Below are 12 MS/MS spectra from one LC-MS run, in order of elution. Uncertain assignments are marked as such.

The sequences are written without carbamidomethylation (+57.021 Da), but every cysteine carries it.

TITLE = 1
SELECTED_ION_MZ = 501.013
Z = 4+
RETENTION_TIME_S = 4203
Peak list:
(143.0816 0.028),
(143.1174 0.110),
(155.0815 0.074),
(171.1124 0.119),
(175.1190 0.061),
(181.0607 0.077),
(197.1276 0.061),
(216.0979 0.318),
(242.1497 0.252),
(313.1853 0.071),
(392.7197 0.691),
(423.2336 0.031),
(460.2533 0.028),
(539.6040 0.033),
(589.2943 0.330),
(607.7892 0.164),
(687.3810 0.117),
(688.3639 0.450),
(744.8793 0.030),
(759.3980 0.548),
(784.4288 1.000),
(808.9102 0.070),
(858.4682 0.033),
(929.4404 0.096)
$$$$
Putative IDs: no peptide assigned

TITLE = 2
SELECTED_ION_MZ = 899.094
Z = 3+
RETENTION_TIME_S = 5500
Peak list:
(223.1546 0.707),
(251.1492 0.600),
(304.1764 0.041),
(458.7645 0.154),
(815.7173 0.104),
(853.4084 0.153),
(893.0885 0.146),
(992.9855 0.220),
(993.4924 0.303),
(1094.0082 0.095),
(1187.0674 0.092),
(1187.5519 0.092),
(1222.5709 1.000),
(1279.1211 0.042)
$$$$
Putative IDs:
1. HIAADSDHQATSNLSDDERTELLR via the M+1 peak, strong, 90%
Chemical formula: C109H176N36O44; Monoisotopic mass: 2693.2641 Da; Intensity explained: 91%; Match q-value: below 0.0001
Labelled peaks: y_22^2 1222.5709, a_2 223.1546, b_2 251.1492, y_17^2 13C 993.4924, y_17^2 992.9855, y_7^2 458.7645, precursor-NH3^3 893.0885, y_19^2 1094.0082, y_21^2 1187.0674, y_23^2 1279.1211, b_3-H2O 304.1764

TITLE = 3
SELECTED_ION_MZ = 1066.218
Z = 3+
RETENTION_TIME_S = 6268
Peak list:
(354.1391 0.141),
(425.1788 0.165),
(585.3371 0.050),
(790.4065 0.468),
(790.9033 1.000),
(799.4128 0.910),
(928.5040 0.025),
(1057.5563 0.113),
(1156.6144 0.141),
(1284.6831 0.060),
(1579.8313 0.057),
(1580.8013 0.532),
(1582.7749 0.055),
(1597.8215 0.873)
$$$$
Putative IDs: no confident match

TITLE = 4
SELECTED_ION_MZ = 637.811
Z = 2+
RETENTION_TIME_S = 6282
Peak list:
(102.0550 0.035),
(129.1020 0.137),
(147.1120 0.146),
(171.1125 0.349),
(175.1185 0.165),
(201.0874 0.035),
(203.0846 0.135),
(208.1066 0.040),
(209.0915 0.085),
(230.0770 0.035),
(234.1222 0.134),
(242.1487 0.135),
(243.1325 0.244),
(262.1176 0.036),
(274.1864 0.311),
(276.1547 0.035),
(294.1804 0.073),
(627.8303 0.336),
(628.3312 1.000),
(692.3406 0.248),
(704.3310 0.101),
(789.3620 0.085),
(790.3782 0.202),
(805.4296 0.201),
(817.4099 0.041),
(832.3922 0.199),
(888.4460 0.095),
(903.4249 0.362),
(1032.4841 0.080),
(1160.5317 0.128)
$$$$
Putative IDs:
1. LGAEAQDEWVR via the M+1 peak, very strong, 99%
Chemical formula: C55H84N16O19; Monoisotopic mass: 1272.6099 Da; Intensity explained: 36%; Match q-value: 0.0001
Labelled peaks: y_7 903.4249, b_2 171.1125, y_2 274.1864, y_6 832.3922, y_1 175.1185, b_3 242.1487, y_10 1160.5317, y_5 704.3310, y_8 1032.4841, imm E 102.0550

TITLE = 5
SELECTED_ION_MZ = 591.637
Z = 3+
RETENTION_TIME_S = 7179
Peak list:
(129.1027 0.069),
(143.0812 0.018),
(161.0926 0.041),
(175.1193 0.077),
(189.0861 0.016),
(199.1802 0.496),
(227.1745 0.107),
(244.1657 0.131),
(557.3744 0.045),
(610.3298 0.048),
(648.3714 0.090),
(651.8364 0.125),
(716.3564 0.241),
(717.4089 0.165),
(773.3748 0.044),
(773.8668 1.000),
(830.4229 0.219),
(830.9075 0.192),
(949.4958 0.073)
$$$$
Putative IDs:
1. LLDEGRAGEN[Deamidated]CGVLLR, strong, 85%
2. something unlisted, very weak, 15%
Chemical formula: C73H125N23O26S; Monoisotopic mass: 1771.8887 Da; Intensity explained: 77%; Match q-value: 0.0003
Labelled peaks: y_14^2 773.8668, a_2 199.1802, y_13^2 716.3564, y_15^2 830.4229, y_6 717.4089, y_12^2 651.8364, b_2 227.1745, y_1 175.1193, y_5 557.3744

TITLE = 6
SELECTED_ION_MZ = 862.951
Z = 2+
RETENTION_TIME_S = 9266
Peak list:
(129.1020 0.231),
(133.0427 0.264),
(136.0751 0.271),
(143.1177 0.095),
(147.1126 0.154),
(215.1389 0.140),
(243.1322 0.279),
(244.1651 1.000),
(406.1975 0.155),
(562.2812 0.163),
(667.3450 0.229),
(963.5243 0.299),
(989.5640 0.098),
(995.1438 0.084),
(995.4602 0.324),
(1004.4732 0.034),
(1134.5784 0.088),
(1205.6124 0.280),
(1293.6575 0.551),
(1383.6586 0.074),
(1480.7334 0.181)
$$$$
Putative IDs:
1. ELYIASNAFKLDDPK via the M+1 peak, strong, 90%
Chemical formula: C79H122N18O25; Monoisotopic mass: 1722.8829 Da; Intensity explained: 56%; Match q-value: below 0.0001
Labelled peaks: y_2 244.1651, y_11 1205.6124, b_2 243.1322, imm Y 136.0751, y_1-H2O 129.1020, b_13 1480.7334, b_3 406.1975, y_1 147.1126, a_2 215.1389, y_10 1134.5784

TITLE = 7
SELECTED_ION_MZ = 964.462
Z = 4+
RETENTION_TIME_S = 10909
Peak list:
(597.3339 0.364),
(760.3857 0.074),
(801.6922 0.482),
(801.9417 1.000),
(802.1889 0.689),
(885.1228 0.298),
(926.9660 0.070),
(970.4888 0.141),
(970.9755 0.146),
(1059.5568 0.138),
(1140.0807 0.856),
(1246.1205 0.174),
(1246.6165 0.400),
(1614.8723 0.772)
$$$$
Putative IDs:
1. SMAANPIVFACSNPDPEISPELAHATRDDVIMATGR via the M+1 peak, weak, 50%
2. SMAAN[Deamidated]PIVFACSNPDPEISPELAHATRDDVIMATGR, very weak, 5%
3. SMAANPIVFACSN[Deamidated]PDPEISPELAHATRDDVIMATGR, very weak, 5%
4. something unlisted, weak, 40%
Either deamidation, or the instrument picked a heavier isotope.
Labelled peaks (best match): y_21^2 1140.0807, y_23^2 13C 1246.6165, y_23^2 1246.1205, y_18^2 970.4888, y_21^3 760.3857, y_17^2 926.9660

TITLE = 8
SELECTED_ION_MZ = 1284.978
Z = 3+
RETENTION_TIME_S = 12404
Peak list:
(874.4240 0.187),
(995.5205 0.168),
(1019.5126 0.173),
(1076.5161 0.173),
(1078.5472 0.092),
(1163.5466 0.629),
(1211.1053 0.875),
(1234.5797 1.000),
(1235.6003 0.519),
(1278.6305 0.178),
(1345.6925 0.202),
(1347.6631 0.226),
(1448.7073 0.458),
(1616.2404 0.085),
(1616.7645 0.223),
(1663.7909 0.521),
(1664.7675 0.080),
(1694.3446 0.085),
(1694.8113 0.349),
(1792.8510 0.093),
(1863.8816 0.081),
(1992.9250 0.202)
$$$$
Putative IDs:
1. LSEGLHQAIEAKENLNIQAESQTLASTTFQNYFR via the M+1 peak, weak, 50%
2. LSEGLHQAIEAKENLNIQ[Deamidated]AESQTLASTTFQNYFR, very weak, 15%
3. LSEGLHQAIEAKEN[Deamidated]LNIQAESQTLASTTFQNYFR, very weak, 10%
4. LSEGLHQAIEAKENLN[Deamidated]IQAESQTLASTTFQNYFR, very weak, 10%
Either deamidation, or the instrument picked a heavier isotope.
Labelled peaks (best match): y_10 1234.5797, y_9 1163.5466, y_14 1663.7909, y_12 1448.7073, y_11 1347.6631, y_6 874.4240, precursor-H2O^3 1278.6305, y_8 1076.5161, y_15 1792.8510, b_10 1078.5472, y_16 1863.8816

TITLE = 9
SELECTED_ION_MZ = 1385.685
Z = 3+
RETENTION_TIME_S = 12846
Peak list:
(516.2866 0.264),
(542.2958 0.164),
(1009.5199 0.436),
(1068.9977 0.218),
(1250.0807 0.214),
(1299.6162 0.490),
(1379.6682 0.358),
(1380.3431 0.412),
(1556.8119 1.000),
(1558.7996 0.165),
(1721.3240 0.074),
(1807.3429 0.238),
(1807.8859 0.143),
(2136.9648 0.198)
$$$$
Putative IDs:
1. KGAGLDGDAVQYHAVSYEGFAPHQVPLIVECLTDNINR via the M+1 peak, weak, 60%
2. something unlisted, weak, 40%
Labelled peaks: y_13 1556.8119, b_25^2 1299.6162, y_17^2 1009.5199, precursor-NH3^3 1379.6682, y_4 516.2866, b_21^2 1068.9977, b_24^2 1250.0807, b_21 2136.9648, b_6 542.2958

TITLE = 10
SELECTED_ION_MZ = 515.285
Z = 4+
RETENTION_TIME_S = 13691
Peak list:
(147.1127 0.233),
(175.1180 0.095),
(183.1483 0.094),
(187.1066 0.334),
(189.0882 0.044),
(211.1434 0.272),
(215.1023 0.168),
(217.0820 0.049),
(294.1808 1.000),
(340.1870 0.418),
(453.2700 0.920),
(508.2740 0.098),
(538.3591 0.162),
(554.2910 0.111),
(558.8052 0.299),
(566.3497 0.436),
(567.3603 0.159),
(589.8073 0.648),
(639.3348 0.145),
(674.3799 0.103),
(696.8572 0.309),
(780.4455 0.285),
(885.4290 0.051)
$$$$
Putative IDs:
1. IPLELVDVADQLKDVDFK via the M+1 peak, very strong, 98%
Chemical formula: C94H153N21O30; Monoisotopic mass: 2056.1092 Da; Intensity explained: 88%; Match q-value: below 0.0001
Labelled peaks: y_2 294.1808, b_4 453.2700, y_10^2 589.8073, b_5 566.3497, int(PLE) 340.1870, int(VD-CO) 187.1066, y_12^2 696.8572, b_7 780.4455, b_2 211.1434, y_1 147.1127, int(VD) 215.1023, a_5 538.3591, y_11^2 639.3348, y_9^2 554.2910, y_4 508.2740, a_2 183.1483

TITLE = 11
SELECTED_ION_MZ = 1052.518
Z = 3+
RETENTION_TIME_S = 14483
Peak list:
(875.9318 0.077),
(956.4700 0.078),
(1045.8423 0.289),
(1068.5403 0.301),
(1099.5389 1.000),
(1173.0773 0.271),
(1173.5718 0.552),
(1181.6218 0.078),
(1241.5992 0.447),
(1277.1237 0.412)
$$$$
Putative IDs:
1. EVMGAIAHFPGTVDYIISEYDRVTAEGGR via the M+2 peak, very weak, 30%
2. EVMGAIAHFPGTVDYILGEYDRVTTEGGR via the M+2 peak, very weak, 30%
3. something unlisted, weak, 40%
More than one sequence is compatible with the scan.
Labelled peaks (best match): y_20^2 1099.5389, y_21^2 13C 1173.5718, y_22^2 1241.5992, y_23^2 1277.1237, precursor-H2O^3 1045.8423, y_21^2 1173.0773, b_9 956.4700

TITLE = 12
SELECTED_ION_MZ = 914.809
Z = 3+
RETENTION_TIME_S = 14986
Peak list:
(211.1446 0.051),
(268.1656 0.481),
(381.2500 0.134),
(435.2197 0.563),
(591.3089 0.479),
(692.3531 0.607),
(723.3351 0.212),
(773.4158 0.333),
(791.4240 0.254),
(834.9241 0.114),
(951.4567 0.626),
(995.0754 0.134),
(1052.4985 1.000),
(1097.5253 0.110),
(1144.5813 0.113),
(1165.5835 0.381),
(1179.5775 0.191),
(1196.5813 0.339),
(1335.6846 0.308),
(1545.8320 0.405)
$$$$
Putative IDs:
1. GNNLQNVDLEVPIGLLTCVTGVSGSGK via the M+1 peak, strong, 90%
Chemical formula: C116H197N33O41S; Monoisotopic mass: 2740.4065 Da; Intensity explained: 95%; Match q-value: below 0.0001
Labelled peaks: y_11 1052.4985, y_10 951.4567, y_8 692.3531, y_5 435.2197, int(PIG) 268.1656, y_7 591.3089, y_16 1545.8320, y_12 1165.5835, b_11 1196.5813, y_16^2 773.4158, y_14 1335.6846, y_9 791.4240, b_7-NH3 723.3351, b_11-NH3 1179.5775, int(PIGL) 381.2500, b_10 1097.5253, int(PI) 211.1446

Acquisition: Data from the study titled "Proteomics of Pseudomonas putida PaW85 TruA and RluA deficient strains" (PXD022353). Biological source: Pseudomonas putida KT2440. Recorded for this sample: strain: PaW85 (KT2440 isogenic); material: whole cells; genotype: wild type; medium: M9 glucose + casamino acids; time: mid-log phase. The peptides result from digestion with trypsin. Data were collected on LTQ Orbitrap XL.